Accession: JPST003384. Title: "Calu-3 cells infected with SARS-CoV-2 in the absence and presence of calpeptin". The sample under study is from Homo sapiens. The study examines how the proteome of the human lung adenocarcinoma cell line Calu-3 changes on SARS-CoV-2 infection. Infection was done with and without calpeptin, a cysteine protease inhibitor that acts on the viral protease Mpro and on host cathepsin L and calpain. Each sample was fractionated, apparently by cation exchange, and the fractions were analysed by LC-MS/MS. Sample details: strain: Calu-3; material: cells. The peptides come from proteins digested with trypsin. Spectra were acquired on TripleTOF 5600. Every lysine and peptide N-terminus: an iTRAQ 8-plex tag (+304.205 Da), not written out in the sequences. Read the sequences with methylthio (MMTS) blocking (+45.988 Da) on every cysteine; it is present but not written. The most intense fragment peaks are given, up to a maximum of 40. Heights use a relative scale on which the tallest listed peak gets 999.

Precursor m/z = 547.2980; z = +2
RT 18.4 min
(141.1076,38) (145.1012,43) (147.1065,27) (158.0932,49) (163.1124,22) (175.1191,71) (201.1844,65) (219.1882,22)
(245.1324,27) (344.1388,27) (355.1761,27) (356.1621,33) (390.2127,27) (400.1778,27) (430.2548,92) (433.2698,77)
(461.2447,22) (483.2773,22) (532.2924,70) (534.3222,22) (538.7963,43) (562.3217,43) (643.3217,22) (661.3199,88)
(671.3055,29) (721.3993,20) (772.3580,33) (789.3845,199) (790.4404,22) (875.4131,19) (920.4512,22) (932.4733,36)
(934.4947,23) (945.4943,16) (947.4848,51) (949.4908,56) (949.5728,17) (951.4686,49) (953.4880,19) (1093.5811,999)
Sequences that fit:
1. QEAAQSR: secure, 98%
PTMs: only the fixed ones
Bond coverage: 5 of 6
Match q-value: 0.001
Taxon: Homo sapiens
Measured neutral mass: 1092.581 Da
Order not fixed by the main ion series: Q5-S6
Annotated peaks: 661.3199 is y6; 433.2698 is b1; 175.1191 is y1; 532.2924 is y5; 158.0932 is y1-NH3; 562.3217 is b2; 390.2127 is y3; 461.2447 is y4; 534.3222 is a2; 643.3217 is y6-H2O